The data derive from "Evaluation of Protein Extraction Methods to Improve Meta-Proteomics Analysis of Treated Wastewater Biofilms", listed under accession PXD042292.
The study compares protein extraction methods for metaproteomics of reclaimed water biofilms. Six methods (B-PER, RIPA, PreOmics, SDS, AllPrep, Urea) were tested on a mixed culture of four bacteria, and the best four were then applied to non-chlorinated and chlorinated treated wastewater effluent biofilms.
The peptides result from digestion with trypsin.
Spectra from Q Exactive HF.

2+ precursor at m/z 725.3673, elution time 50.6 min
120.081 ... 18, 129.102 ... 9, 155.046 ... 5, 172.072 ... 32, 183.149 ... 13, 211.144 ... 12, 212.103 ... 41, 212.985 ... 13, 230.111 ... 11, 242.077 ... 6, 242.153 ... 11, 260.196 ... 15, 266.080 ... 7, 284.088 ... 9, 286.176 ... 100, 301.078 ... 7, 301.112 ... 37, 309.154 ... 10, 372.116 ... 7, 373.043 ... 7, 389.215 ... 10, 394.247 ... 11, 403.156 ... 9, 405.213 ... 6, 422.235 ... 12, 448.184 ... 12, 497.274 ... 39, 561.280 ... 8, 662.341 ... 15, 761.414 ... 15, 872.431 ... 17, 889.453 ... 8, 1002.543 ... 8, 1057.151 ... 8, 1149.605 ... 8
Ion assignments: 301.112 -> b(3) | 172.072 -> b(2) | 120.081 -> F immonium | 872.431 -> b(8)-NH3 | 260.196 -> y(2) | 662.341 -> y(6) | 761.414 -> y(7) | 448.184 -> b(4) | 389.215 -> int. FIQ | 129.102 -> y(1)-H2O | 284.088 -> b(3)-NH3 | 889.453 -> b(8) | 1149.605 -> y(10) | 1002.543 -> y(9) | 561.280 -> y(5) | 155.046 -> b(2)-NH3
Proposed peptide: NGEFIQVTDADLK [0.99]
Organism: Acinetobacter junii
Order taken from the database: N1-G2, I5-Q6, D9-D11, L12-K13